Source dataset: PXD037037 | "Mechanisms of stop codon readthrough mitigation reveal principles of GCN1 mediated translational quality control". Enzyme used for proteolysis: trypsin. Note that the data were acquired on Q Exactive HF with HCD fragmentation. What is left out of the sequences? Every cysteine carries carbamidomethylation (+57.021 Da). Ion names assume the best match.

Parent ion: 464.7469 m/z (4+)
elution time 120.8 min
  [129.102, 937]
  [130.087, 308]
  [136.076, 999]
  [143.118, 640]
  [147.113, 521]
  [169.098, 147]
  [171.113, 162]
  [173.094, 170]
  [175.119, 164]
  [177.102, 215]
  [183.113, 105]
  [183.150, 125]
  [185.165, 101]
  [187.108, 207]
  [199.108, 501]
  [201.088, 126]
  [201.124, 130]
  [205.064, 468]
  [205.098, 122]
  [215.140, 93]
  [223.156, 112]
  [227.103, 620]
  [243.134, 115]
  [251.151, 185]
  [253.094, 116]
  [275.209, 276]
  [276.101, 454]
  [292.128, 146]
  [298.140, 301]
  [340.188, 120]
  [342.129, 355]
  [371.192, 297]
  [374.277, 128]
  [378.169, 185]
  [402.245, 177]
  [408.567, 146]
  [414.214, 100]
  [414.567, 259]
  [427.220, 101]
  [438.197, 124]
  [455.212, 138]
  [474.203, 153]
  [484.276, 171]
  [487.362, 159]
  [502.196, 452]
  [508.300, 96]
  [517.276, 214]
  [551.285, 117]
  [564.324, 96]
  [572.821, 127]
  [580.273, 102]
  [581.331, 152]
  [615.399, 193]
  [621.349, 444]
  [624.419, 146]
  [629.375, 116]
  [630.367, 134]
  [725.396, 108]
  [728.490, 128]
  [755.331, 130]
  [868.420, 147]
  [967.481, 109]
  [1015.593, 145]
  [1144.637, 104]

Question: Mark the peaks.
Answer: 129.102 [y1-H2O], 130.087 [y1-NH3], 136.076 [imm Y], 147.113 [y1], 205.064 [b2], 275.209 [y2], 276.101 [b3], 298.140 [internal APE], 340.188 [internal PEL], 342.129 [internal PED], 374.277 [y3], 414.214 [internal LYH], 414.567 [y10+++], 438.197 [b5-CH4SO], 455.212 [internal LPED], 474.203 [a5], 487.362 [y4], 502.196 [b5], 508.300 [y8++], 551.285 [b6-CH4SO], 572.821 [y9++], 621.349 [y10++], 624.419 [y5], 755.331 [internal PEDLYH], 1015.593 [y8], 1144.637 [y9]

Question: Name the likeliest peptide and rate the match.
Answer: GM(+15.99)APELPEDLYHLVKK (0.99)

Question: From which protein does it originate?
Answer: Small ribosomal subunit protein uS15 (rps-13, P51404, Caenorhabditis elegans), residues 79 to 94.

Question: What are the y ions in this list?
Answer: y1, y2, y3, y4, y5, y8, y9 and y10.

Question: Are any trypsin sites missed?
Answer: 1 altogether: after K15.

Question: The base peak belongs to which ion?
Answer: The ion imm Y gives the peak at m/z 136.076; it corresponds to the immonium ion of tyrosine.